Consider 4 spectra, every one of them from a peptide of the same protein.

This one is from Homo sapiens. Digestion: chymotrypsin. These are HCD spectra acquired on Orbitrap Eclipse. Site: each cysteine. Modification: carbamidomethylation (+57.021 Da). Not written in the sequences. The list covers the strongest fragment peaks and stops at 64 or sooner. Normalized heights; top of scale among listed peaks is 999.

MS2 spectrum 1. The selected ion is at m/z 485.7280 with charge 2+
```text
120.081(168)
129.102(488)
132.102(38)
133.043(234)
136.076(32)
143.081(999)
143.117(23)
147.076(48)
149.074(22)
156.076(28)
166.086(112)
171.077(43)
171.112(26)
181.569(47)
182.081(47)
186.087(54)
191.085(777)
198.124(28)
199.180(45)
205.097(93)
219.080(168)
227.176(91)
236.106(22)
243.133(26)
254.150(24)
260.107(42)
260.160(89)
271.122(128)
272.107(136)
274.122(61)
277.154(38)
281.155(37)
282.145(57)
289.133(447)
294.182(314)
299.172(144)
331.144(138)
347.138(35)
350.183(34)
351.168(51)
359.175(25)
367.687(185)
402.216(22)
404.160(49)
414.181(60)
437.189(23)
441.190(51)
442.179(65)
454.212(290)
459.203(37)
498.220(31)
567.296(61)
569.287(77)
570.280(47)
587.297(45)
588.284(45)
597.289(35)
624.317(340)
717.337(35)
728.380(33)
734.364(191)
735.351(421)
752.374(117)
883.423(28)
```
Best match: SMQGLCKF [0.99]
Assigned peaks: {"F immonium": 120.081, "C(cam) immonium": 133.043, "y1": 166.086, "a2": 191.085, "b2": 219.080, "y2-17": 277.154, "y2": 294.182, "internal QGL": 299.172, "internal GLC": 331.144, "b3": 347.138, "internal LCK": 402.216, "b4": 404.160, "y3-17": 437.189, "y3": 454.212, "internal QGLC": 459.203, "y4": 567.296, "y5": 624.317, "y6-17": 735.351, "y6": 752.374, "y7": 883.423}

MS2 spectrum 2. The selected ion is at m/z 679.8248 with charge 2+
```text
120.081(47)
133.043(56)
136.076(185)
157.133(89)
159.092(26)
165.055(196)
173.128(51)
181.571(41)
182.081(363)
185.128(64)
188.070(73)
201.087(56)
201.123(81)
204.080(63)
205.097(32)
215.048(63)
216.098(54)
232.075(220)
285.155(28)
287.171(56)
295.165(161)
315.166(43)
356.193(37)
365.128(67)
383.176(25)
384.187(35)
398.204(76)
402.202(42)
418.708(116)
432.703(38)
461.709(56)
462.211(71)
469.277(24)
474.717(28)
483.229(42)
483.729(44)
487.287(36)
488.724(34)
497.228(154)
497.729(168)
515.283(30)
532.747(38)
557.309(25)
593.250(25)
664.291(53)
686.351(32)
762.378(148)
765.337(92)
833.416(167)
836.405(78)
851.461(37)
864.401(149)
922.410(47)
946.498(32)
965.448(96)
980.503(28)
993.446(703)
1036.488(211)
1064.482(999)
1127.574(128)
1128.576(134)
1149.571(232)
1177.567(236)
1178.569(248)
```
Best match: ACFERTVEALY [0.99]
Assigned peaks: {"F immonium": 120.081, "C(cam) immonium": 133.043, "Y immonium": 136.076, "internal AL-28": 157.133, "internal TV-28": 173.128, "y1": 182.081, "internal AL": 185.128, "internal EA": 201.087, "internal TV": 201.123, "a2": 204.080, "b2": 232.075, "y2": 295.165, "b7(2+)": 432.703, "b8(2+)": 497.228, "b8(2+) 13C": 497.729, "b9(2+)": 532.747, "internal CFER": 593.250, "b5": 664.291, "b6": 765.337, "a7": 836.405, "y7": 851.461, "b7": 864.401, "a8": 965.448, "y8": 980.503, "b8": 993.446, "a9": 1036.488, "b9": 1064.482, "y9": 1127.574, "y9 13C": 1128.576, "a10": 1149.571, "b10": 1177.567, "b10 13C": 1178.569}

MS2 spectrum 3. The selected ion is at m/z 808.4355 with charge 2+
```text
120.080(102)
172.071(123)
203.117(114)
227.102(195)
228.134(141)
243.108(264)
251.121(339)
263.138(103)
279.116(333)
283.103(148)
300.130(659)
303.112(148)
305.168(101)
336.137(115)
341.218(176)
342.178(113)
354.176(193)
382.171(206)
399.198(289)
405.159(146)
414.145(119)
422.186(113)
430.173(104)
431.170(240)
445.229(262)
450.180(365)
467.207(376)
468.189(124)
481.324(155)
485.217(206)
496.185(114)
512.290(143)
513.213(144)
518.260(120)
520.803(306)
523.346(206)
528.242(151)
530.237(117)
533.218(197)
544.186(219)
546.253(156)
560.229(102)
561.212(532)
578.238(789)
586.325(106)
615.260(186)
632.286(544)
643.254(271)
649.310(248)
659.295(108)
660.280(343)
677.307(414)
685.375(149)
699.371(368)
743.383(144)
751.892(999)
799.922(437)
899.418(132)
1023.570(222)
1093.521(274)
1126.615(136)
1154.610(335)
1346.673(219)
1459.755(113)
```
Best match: RLPRPPPPEMPESL [0.99]
Assigned peaks: {"y4": 445.229, "b9-17(2+)": 512.290, "internal PPPPE": 518.260, "b9(2+)": 520.803, "b4": 523.346, "b10(2+)": 586.325, "b12(2+)": 699.371, "prec-17(2+)": 799.922, "y8": 899.418, "b9-17": 1023.570, "y10": 1093.521, "b10-17": 1154.610, "y12": 1346.673, "y13": 1459.755}

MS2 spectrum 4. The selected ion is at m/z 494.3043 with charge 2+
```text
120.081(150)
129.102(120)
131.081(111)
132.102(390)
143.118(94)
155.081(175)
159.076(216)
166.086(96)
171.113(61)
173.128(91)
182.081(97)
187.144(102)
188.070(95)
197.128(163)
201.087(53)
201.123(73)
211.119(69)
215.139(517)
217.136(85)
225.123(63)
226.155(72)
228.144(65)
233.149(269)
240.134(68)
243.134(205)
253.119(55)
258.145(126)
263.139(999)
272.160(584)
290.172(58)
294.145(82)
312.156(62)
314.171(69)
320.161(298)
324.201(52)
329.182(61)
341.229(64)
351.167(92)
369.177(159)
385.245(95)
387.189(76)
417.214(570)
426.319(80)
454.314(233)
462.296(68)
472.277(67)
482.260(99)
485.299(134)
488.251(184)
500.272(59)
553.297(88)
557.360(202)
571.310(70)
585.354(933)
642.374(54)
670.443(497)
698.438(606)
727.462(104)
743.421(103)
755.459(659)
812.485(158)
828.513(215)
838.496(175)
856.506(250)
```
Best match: ARIIMIGTL [0.99]
Assigned peaks: {"internal GT-28": 131.081, "y1": 132.102, "internal IG-28": 143.118, "internal GT": 159.076, "internal IG": 171.113, "b2-17": 211.119, "y2-18": 215.139, "b2": 228.144, "y2": 233.149, "y3-18": 272.160, "y3": 290.172, "b3-17": 324.201, "b3": 341.229, "y4-18": 385.245, "a4": 426.319, "b4": 454.314, "prec-18(2+)": 485.299, "a5": 557.360, "b5": 585.354, "a6": 670.443, "b6": 698.438, "a7": 727.462, "b7": 755.459, "a8": 828.513, "b8-18": 838.496, "b8": 856.506}

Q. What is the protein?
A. Solute carrier family 25 member 3 (SLC25A3, Q00325).

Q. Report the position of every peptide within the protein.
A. SMQGLCKF (131-138), ACFERTVEALY (236-246), ARIIMIGTL (317-325), RLPRPPPPEMPESL (341-354).

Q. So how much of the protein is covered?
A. Out of 362 residues, 42; that is 12%.